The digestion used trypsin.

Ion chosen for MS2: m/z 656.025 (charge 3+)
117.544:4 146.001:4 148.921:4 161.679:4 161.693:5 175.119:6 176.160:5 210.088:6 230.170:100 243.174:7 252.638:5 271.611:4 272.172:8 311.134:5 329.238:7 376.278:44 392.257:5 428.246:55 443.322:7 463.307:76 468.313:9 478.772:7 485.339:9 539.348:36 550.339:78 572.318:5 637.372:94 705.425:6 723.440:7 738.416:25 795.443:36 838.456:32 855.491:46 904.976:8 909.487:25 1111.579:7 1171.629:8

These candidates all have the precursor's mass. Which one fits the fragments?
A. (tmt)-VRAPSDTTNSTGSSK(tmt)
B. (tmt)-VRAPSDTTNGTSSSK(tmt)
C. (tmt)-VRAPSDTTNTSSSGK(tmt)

Option: B; peptide: (tmt)-VRAPSDTTNGTSSSK(tmt). Matched b and y ion counts: 13 for A, 15 for B and 11 for C.

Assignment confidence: very high
Identified fragments:
  376.278 y1
  463.307 y2
  550.339 y3
  637.372 y4
  738.416 y5
  795.443 y6
  909.487 y7
  1111.579 y9
  329.238 b1
  485.339 b2
  243.174 b2^2
  855.491 b6
  428.246 b6^2
  478.772 b7^2
  1171.629 b9
  468.313 b2-NH3
  539.348 b3-NH3
  723.440 b5-NH3
  838.456 b6-NH3
  230.170 intact tag